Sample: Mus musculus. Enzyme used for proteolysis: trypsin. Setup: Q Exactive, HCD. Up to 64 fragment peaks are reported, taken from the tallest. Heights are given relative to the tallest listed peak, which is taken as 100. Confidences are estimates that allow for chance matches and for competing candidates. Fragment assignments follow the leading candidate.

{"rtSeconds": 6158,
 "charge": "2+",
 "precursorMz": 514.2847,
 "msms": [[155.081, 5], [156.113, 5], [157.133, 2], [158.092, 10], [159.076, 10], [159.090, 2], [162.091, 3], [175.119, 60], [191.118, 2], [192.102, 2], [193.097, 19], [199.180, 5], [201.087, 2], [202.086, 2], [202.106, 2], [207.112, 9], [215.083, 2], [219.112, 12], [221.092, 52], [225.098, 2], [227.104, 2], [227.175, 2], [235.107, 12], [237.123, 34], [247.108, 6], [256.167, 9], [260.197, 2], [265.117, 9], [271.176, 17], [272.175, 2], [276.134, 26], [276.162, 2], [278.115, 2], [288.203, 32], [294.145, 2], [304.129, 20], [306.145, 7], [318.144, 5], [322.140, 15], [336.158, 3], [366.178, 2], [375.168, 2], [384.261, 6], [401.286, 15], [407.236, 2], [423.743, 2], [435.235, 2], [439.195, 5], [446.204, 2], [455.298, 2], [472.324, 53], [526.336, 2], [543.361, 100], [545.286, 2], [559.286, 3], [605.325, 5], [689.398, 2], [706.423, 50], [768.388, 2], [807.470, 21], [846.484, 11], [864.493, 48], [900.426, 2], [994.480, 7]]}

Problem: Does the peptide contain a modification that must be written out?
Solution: No, there is none to report.

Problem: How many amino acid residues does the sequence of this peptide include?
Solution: Length: 9 residues.

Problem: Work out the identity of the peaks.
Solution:
175.119 → y1
288.203 → y2
401.286 → y3
472.324 → y4
543.361 → y5
706.423 → y6
807.470 → y7
864.493 → y8
221.092 → b2
322.140 → b3
158.092 → y1-NH3
271.176 → y2-NH3
384.261 → y3-NH3
455.298 → y4-NH3
526.336 → y5-NH3
689.398 → y6-NH3
846.484 → y8-H2O
423.743 → y8-H2O^2
304.129 → b3-H2O
193.097 → a2
294.145 → a3
159.076 → GT internal
199.180 → LL-CO internal
207.112 → YA-CO internal
227.175 → LL internal
235.107 → YA internal
237.123 → TY-CO internal
247.108 → TY-H2O internal
256.167 → AAL internal
265.117 → TY internal
306.145 → YAA internal
318.144 → TYA-H2O internal
336.158 → TYA internal

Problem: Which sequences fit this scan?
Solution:
* YGTYAALLR - 99%

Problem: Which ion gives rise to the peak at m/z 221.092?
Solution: m/z 221.092 is b2: the first 2 residues (YG), charge 1+.

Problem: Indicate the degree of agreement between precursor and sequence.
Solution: Calculated m/z 514.2822 implies an error of +4.9 ppm.

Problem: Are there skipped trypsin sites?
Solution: Zero.